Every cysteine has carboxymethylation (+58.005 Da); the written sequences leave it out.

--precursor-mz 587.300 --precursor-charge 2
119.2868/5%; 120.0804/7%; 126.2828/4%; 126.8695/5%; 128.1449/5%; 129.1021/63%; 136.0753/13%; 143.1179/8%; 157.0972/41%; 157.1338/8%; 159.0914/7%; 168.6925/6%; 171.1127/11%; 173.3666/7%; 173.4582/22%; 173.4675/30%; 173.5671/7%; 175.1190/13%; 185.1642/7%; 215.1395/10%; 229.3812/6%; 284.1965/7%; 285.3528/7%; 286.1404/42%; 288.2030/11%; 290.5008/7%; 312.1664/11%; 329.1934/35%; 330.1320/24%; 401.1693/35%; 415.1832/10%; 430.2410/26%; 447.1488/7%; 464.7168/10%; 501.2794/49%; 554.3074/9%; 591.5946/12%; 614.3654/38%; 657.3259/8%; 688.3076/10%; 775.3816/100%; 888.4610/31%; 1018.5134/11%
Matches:
1. GVEICIATPGR	99%
Mods: only the fixed ones
Share of listed intensity explained: 57%
Precursor neutral mass: 1172.585 Da
What each peak is:
775.3816	y7
129.1021	a2
501.2794	y5
286.1404	b3
157.0972	b2
614.3654	y6
329.1934	y3
888.4610	y8
430.2410	y4
175.1190	y1
312.1664	y3-NH3

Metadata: The sample is from Homo sapiens. The sample: material: immortalized podocytes, streptavidin pulldown. The digesting enzyme was trypsin. These spectra were measured on Orbitrap Fusion.